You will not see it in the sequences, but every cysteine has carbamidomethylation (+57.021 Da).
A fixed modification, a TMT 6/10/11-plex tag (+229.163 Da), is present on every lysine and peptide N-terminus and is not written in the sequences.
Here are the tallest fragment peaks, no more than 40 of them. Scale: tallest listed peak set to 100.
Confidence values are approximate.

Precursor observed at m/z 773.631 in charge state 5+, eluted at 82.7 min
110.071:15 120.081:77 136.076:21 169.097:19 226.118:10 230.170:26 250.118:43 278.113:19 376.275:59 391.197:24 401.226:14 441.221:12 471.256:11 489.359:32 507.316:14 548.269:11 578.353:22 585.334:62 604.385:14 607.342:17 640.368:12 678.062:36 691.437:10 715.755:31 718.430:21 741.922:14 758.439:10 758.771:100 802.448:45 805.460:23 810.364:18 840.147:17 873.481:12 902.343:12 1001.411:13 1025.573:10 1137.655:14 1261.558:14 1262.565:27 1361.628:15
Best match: MSVGDKDKGVDVIIEMLANENLSNDLK (good)
Chemical formula: C156[13C]16H291N37[15N]4O53S2
Share of listed intensity explained: 46%
Cleavages seen: 12 of 26
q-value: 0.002
From protein: Quinone oxidoreductase (Cryz, P47199)
Precursor neutral mass: 3863.119 Da
Assigned peaks:
m/z 758.771: b15^3
m/z 376.275: y1
m/z 802.448: b16^3
m/z 678.062: b13^3
m/z 489.359: y2
m/z 715.755: b14^3
m/z 230.170: cleaved tag
m/z 805.460: y5
m/z 718.430: y4
m/z 840.147: b17^3
m/z 607.342: b11^3
m/z 604.385: y3
m/z 1137.655: b15^2
m/z 640.368: b12^3

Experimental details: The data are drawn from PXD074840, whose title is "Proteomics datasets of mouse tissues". In terms of species, the sample is from Mus musculus. Tissue-resolved proteome and N-glycoproteome atlas of adult male and female C57BL/6N mice across many tissues. Each tissue was analysed as a TMT 11-plex set of five males and five females plus a pooled reference. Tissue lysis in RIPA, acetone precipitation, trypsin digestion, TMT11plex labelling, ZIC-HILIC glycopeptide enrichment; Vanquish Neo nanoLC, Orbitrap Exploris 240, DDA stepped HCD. Digestion: trypsin. Note that the data were acquired on Orbitrap Exploris 240 with HCD fragmentation.